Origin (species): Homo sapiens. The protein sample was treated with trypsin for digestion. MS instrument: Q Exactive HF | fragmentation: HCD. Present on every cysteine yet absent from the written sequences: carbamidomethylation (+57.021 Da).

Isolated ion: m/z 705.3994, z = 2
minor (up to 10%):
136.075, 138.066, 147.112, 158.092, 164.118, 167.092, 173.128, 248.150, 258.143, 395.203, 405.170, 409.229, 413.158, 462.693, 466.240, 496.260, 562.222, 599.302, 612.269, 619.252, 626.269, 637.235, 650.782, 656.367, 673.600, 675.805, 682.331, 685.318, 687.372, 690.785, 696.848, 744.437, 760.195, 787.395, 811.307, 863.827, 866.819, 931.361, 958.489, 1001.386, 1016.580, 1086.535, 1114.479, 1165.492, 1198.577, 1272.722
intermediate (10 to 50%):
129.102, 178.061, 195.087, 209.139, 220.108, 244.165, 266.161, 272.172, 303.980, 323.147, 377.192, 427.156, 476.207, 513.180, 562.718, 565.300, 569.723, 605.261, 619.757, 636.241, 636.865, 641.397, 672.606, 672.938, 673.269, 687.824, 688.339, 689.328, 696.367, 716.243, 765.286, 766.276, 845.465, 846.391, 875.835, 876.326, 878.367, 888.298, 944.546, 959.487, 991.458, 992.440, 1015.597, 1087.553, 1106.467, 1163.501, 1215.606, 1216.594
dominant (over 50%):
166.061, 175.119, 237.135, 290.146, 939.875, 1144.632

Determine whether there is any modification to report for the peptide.
No modifications to list.

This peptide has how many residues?
The peptide is 12 residues long.

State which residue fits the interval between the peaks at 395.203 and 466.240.
Spacing 71.037 -> alanine (A), residue mass 71.037.

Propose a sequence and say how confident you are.
HKEAVTILSQQR 99%

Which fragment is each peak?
{"175.119": "y1", "744.437": "y6", "944.546": "y8", "1015.597": "y9", "1144.632": "y10", "1272.722": "y11", "636.865": "y11(2+)", "266.161": "b2", "395.203": "b3", "466.240": "b4", "565.300": "b5", "158.092": "y1-17", "248.150": "b2-18", "377.192": "b3-18"}

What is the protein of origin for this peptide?
Golgi-associated PDZ and coiled-coil motif-containing protein (GOPC, Q9HD26), residues 349 to 360.

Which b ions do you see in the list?
b2, b3, b4 and b5.

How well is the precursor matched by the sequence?
Theory gives m/z 705.3966; the error is then +4.0 ppm.